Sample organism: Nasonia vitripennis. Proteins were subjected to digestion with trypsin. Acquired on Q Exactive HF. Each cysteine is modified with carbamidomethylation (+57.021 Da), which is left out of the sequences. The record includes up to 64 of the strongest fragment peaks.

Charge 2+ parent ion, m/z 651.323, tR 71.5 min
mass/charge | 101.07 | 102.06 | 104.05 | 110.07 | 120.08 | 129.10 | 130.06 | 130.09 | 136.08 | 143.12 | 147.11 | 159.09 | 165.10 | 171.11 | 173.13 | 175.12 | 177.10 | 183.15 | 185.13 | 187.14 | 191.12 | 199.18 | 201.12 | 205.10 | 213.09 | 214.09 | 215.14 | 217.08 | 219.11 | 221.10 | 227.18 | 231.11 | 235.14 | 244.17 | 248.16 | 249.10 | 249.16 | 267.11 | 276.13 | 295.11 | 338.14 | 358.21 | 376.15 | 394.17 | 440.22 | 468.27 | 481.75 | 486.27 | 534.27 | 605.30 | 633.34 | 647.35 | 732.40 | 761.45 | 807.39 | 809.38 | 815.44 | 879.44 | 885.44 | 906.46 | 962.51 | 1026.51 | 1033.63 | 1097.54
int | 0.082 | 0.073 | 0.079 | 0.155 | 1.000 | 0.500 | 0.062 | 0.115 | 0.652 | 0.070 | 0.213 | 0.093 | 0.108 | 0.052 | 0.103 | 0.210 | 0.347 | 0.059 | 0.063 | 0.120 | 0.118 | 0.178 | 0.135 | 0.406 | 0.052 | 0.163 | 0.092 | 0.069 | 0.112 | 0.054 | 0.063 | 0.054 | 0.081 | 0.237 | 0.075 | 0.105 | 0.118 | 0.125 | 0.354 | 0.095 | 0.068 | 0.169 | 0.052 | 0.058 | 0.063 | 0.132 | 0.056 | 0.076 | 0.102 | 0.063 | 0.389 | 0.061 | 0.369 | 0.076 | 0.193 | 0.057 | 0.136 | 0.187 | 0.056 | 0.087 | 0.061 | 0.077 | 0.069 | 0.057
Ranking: {"GFAFM[Oxidation]VFQNPK": "confident, 99%"}
Formula: C62H88N14O15S | Share of listed intensity explained: 55% | Backbone bonds with an ion: 9 of 10 | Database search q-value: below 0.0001 | Source protein: RRM domain-containing protein (100119193, A0A7M7H8J1) | Taxon: Nasonia vitripennis | Neutral mass: 1300.631 Da
What each peak is: 101.07 immonium Q; 104.05 immonium M; 120.08 immonium F; 129.10 y1-H2O; 130.09 y1-NH3; 147.11 y1; 177.10 a2; 191.12 int. FA-CO; 205.10 b2; 219.11 int. FA; 244.17 y2; 276.13 b3; 295.11 int. FM[Oxidation]; 358.21 y3; 440.22 y7^2; 486.27 y4; 633.34 y5; 732.40 y6; 815.44 y7-CH4SO; 879.44 y7; 962.51 y8-CH4SO; 1026.51 y8; 1097.54 y9